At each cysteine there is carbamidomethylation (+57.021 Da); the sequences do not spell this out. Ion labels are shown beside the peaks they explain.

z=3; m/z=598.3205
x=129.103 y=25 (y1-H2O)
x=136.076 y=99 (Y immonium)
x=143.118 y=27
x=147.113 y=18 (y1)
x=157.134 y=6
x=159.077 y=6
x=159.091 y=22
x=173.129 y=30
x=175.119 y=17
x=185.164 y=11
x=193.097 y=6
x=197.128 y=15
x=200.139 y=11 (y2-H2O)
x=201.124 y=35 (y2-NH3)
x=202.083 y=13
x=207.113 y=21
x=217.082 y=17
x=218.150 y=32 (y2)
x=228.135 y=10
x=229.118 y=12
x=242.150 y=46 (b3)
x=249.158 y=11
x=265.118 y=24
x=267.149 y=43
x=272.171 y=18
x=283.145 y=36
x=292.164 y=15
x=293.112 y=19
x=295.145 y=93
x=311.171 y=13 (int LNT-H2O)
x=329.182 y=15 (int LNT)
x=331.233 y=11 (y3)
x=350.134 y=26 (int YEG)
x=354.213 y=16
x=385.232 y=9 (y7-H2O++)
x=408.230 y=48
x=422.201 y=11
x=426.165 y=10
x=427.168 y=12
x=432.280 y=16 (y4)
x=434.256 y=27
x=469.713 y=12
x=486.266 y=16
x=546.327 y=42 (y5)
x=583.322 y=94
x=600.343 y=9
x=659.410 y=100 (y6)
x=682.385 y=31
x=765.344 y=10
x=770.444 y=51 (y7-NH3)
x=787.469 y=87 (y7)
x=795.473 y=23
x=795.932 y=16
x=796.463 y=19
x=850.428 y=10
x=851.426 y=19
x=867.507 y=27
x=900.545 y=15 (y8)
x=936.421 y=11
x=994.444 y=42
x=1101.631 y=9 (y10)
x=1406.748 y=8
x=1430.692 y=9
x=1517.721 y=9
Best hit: GAIYEGTSNIQLNTIAK
Confidence in the match: 99%
Formula: C78H129N21O27
Precursor mass error: +1.7 ppm
Share of listed intensity explained: 41%
Backbone bonds with an ion: 10 of 16
Neutral mass: 1791.940 Da

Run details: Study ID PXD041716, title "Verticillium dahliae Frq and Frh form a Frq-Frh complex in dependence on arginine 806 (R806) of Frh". The material is from Verticillium dahliae JR2. Sample conditions: strain: JR2; material: mycelium; medium: simulated xylem medium; time: 2 days; extract: GFP pull-down eluate. Proteins were subjected to digestion with trypsin. Run on Q Exactive HF. The software merged each recognised isotope cluster into one peak at charge 1.